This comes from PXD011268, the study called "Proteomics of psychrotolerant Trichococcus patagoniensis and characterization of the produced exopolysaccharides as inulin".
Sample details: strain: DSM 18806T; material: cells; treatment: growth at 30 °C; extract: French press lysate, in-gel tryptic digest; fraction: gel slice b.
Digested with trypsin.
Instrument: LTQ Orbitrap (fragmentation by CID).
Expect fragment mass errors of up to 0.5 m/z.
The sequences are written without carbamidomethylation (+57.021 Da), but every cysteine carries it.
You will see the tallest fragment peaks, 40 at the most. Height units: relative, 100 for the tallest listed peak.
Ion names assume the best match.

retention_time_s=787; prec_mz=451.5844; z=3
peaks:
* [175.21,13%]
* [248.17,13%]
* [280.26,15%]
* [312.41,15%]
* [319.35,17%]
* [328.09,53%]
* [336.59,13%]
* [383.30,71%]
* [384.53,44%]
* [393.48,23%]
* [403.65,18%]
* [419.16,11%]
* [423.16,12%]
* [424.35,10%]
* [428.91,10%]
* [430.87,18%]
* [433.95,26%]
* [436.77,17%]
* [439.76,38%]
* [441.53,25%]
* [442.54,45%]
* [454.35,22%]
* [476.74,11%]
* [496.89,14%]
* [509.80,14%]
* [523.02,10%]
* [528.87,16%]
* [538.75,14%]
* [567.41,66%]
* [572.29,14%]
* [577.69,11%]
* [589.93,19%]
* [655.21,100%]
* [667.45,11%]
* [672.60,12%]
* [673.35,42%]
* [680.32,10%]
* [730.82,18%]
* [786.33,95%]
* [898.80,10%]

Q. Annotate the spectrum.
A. 175.21 (y1), 383.30 (y3), 441.53 (b8-H2O(2+) or y8(2+)), 454.35 (y4), 496.89 (y9-H2O(2+)), 567.41 (y5), 572.29 (b5), 589.93 (b11(2+) or y11-H2O(2+)), 673.35 (b6), 786.33 (b7)

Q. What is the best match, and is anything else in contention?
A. RADQTTIIAAHR
Probability: 0.99
Close rivals: none close

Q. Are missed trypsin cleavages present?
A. Cleavage was missed after R1, for a total of 1.

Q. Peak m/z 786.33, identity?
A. The ion observed at m/z 786.33 is b7. It represents the first 7 residues (RADQTTI), charge 1+.